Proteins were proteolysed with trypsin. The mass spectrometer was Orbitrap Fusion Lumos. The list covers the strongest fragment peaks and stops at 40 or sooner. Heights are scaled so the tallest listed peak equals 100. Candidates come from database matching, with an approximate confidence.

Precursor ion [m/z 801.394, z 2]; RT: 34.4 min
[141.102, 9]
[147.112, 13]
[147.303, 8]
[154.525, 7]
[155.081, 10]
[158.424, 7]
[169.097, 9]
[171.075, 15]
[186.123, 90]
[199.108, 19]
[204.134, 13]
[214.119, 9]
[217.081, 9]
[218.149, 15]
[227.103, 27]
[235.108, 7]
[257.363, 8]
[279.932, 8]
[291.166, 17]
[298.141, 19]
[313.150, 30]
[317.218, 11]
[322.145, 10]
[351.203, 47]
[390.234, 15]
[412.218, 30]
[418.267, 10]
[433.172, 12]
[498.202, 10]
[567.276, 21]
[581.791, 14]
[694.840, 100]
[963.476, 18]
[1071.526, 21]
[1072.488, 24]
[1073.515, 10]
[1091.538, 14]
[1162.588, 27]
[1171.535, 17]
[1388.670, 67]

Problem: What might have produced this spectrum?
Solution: NVPEAQEEMKEVAK
Confidence: secure, 99%
Next best: none close

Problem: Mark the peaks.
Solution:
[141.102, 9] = unknown
[147.112, 13] = y1
[147.303, 8] = unknown
[154.525, 7] = unknown
[155.081, 10] = unknown
[158.424, 7] = unknown
[169.097, 9] = unknown
[171.075, 15] = unknown
[186.123, 90] = a2
[199.108, 19] = internal PE-CO
[204.134, 13] = unknown
[214.119, 9] = b2
[217.081, 9] = unknown
[218.149, 15] = y2
[227.103, 27] = internal PE
[235.108, 7] = unknown
[257.363, 8] = unknown
[279.932, 8] = unknown
[291.166, 17] = unknown
[298.141, 19] = internal PEA
[313.150, 30] = unknown
[317.218, 11] = y3
[322.145, 10] = unknown
[351.203, 47] = unknown
[390.234, 15] = unknown
[412.218, 30] = unknown
[418.267, 10] = unknown
[433.172, 12] = unknown
[498.202, 10] = unknown
[567.276, 21] = unknown
[581.791, 14] = y10(2+)
[694.840, 100] = y12(2+)
[963.476, 18] = y8
[1071.526, 21] = unknown
[1072.488, 24] = unknown
[1073.515, 10] = unknown
[1091.538, 14] = y9
[1162.588, 27] = unknown
[1171.535, 17] = unknown
[1388.670, 67] = y12

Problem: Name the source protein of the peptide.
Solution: Bifunctional glutamate/proline--tRNA ligase (EPRS1, P07814), residues 519 to 532.

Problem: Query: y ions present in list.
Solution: y1, y2, y3, y8, y9, y10 and y12.